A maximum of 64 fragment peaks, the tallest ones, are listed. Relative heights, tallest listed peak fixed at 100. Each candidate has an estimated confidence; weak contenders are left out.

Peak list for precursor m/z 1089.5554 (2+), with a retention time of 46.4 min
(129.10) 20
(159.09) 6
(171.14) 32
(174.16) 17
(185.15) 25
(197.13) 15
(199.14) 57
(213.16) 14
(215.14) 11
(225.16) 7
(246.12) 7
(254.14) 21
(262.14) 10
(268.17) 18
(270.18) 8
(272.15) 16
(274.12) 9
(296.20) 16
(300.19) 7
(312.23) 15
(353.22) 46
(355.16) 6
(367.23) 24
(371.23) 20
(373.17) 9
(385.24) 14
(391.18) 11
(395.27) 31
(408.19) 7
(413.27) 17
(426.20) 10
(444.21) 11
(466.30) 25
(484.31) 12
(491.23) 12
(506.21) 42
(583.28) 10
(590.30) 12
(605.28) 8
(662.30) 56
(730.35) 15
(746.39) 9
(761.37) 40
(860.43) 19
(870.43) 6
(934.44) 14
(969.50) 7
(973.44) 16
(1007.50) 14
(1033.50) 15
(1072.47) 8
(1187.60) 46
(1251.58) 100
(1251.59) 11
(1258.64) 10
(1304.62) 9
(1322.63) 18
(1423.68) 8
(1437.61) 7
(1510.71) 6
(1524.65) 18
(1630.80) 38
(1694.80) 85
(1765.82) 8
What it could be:
  VVITAPSSTAPM[Oxidation]FVVGVN[Deamidated]EDK (confidence 80%)
  VVITAPSSTAP[Oxidation]MFVVGVN[Deamidated]EDK (confidence 20%)
Same sequence; the site is what is uncertain.
Measured neutral mass: 2177.096 Da
Fragment matches for the first candidate: y(2) at 262.14, y(3) at 391.18, y(4) at 506.21, y(5) at 605.28, y(6) at 662.30, y(7) at 761.37, y(8) at 860.43, y(9) at 1007.50, y(11) at 1251.59, y(12) at 1322.63, y(13) at 1423.68, y(14) at 1510.71, y(16) at 1694.80, y(17) at 1765.82, b(2) at 199.14, b(3) at 312.23, b(4) at 413.27, b(5) at 484.31, y(1)-18 at 129.10, y(3)-18 at 373.17, y(11)-64 at 1187.60, y(12)-64 at 1258.64, y(12)-18 at 1304.62, y(16)-64 at 1630.80, b(4)-18 at 395.27, b(5)-18 at 466.30, int(VI) at 213.16, int(IT) at 215.14, int(VITA) at 385.24, int(PSSTA) at 444.21, int(PM[Oxidation]FV) at 491.23, int(PM[Oxidation]FVV) at 590.30

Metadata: The enzyme used for digestion was trypsin.